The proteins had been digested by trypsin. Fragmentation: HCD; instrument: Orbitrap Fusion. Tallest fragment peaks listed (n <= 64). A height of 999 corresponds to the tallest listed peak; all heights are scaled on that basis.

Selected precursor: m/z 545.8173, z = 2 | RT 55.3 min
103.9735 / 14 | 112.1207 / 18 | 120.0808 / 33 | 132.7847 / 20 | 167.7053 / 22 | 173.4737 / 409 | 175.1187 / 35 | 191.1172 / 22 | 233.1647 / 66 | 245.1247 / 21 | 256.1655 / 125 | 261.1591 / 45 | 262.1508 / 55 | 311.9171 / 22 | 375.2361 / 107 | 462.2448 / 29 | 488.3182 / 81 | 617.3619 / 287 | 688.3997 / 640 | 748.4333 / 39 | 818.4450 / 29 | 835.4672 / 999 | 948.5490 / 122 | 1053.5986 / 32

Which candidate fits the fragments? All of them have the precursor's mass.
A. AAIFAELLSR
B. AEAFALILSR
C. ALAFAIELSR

Answer: A (AAIFAELLSR). In terms of matched b and y ions, the counts are 9 for A, 4 for B and 7 for C.

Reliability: confident
Labelled peaks: 175.1187: y1, 262.1508: y2, 375.2361: y3, 488.3182: y4, 617.3619: y5, 688.3997: y6, 835.4672: y7, 948.5490: y8, 256.1655: b3, 245.1247: y2-NH3, 818.4450: y7-NH3, 233.1647: int(IF-CO), 261.1591: int(IF), 120.0808: imm(F)